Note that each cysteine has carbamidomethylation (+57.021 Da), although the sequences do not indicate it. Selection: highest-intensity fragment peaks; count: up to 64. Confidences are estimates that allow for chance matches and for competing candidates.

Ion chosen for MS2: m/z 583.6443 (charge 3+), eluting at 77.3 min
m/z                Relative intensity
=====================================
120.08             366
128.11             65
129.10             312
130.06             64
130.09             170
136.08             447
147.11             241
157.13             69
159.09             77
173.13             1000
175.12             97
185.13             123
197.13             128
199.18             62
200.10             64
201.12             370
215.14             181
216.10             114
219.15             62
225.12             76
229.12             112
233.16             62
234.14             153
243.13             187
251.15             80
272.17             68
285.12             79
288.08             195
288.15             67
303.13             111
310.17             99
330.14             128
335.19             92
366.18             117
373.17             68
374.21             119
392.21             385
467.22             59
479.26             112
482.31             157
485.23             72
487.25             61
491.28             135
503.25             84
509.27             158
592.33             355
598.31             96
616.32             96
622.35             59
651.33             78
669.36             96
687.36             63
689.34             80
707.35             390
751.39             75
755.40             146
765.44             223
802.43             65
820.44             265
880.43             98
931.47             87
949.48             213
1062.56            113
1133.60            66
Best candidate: SLSSQLALELDTVGTSK, 99%
PTMs: none
Monoisotopic mass: 1747.9204 Da
Precursor error: -5.3 ppm
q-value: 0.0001
Protein's organism: Mus musculus
Observed mass: 1747.911 Da
Annotation:
m/z 129.10: y1-H2O+
m/z 130.09: y1-NH3+
m/z 147.11: y1+
m/z 157.13: internal LA-CO
m/z 159.09: y3-H2O++
m/z 173.13: a2+
m/z 185.13: internal LA
m/z 201.12: b2+
m/z 215.14: internal LE-CO
m/z 216.10: internal SQ
m/z 225.12: internal LE-H2O
m/z 229.12: internal LD
m/z 234.14: y2+
m/z 243.13: internal LE
m/z 285.12: internal SSQ-H2O
m/z 288.15: b3+
m/z 303.13: internal SSQ
m/z 335.19: y3+
m/z 373.17: internal DTVG
m/z 374.21: y4-H2O+
m/z 392.21: y4+
m/z 485.23: b5-H2O+
m/z 491.28: y5+
m/z 503.25: b5+
m/z 592.33: y6+
m/z 598.31: b6-H2O+
m/z 616.32: b6+
m/z 669.36: b7-H2O+
m/z 687.36: b7+
m/z 689.34: y7-H2O+
m/z 707.35: y7+
m/z 802.43: y8-H2O+
m/z 820.44: y8+
m/z 931.47: y9-H2O+
m/z 949.48: y9+
m/z 1062.56: y10+
m/z 1133.60: y11+

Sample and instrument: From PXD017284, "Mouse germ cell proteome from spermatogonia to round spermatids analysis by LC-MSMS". The sample under study is from Mus musculus. Sample details: material: male germ cells; fraction: fraction 2. The digesting enzyme was trypsin. Instrument used: Q Exactive HF. Fragmentation used: HCD.